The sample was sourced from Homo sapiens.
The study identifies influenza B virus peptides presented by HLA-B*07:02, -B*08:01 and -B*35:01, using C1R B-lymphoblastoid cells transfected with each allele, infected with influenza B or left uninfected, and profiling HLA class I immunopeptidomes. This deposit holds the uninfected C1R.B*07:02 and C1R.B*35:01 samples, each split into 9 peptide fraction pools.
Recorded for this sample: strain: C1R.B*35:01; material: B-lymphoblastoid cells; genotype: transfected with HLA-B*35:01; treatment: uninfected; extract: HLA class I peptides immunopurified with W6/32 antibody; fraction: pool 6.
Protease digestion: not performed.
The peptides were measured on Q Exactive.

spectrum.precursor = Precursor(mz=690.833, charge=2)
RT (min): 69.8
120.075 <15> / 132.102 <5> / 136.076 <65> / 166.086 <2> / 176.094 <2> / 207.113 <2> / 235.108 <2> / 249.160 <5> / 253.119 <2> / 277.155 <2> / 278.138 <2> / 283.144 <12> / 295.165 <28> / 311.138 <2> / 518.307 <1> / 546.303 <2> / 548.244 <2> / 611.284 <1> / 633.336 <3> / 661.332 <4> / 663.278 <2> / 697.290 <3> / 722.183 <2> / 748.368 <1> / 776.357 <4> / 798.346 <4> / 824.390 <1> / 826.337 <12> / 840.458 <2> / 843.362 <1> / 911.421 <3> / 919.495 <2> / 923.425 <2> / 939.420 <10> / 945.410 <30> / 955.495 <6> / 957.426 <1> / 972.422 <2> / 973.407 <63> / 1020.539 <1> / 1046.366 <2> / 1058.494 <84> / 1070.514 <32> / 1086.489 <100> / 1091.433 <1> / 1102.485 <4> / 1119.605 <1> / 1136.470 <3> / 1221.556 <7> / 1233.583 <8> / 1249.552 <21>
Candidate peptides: {"FYDDREFIYL": 0.99}
PTMs: none
Elemental formula: C67H89N13O19
Explained intensity: 85%
Protein: Lymphocyte antigen 75 (LY75, O60449)
Residues: 768-777
Organism: Homo sapiens
Assignments: 132.102 = y1; 295.165 = y2; 840.458 = y6; 955.495 = y7; 1070.514 = y8; 1233.583 = y9; 311.138 = b2; 697.290 = b5; 826.337 = b6; 973.407 = b7; 1086.489 = b8; 1249.552 = b9; 277.155 = y2-H2O; 283.144 = a2; 798.346 = a6; 945.410 = a7; 1058.494 = a8; 1221.556 = a9; 546.303 = int. REFI; 548.244 = int. DREF; 136.076 = Y immonium